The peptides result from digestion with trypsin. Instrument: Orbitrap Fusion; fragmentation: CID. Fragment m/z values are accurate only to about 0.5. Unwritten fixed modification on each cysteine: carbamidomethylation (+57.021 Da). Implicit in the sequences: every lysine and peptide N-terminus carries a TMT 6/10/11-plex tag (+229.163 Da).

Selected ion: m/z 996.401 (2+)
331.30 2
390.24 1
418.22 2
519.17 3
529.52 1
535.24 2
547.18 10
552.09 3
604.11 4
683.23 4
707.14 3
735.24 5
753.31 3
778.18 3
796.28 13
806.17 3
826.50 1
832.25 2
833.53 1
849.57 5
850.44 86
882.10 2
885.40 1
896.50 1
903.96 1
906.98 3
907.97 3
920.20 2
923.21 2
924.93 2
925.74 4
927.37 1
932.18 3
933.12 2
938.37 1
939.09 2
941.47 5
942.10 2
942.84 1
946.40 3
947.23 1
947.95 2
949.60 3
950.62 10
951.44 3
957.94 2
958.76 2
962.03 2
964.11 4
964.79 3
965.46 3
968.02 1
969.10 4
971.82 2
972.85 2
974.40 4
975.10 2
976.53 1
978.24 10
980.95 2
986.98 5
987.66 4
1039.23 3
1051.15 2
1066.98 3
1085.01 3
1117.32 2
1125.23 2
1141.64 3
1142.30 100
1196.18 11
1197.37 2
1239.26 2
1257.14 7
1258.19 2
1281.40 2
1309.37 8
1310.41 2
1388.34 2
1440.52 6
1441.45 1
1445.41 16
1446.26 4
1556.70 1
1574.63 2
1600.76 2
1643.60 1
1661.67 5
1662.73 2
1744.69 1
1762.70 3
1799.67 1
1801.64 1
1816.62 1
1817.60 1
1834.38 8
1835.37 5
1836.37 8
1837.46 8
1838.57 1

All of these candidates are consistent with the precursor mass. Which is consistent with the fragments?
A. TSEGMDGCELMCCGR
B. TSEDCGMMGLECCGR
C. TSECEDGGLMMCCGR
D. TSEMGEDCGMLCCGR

Answer: A

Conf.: firm, 99%
Ions assigned: 519.17 [a3] | 547.18 [b3] | 552.09 [y4] | 604.11 [b4] | 683.23 [y5] | 707.14 [a5] | 735.24 [b5] | 778.18 [y6-H2O] | 796.28 [y6] | 832.25 [b6-H2O] | 850.44 [b6] | 1125.23 [y9-NH3] | 1142.30 [y9] | 1196.18 [b9] | 1197.37 [b9 M+1] | 1309.37 [b10] | 1310.41 [b10 M+1] | 1440.52 [b11] | 1441.45 [b11 M+1] | 1445.41 [y12] | 1446.26 [y12 M+1] | 1574.63 [y13] | 1661.67 [y14] | 1662.73 [y14 M+1]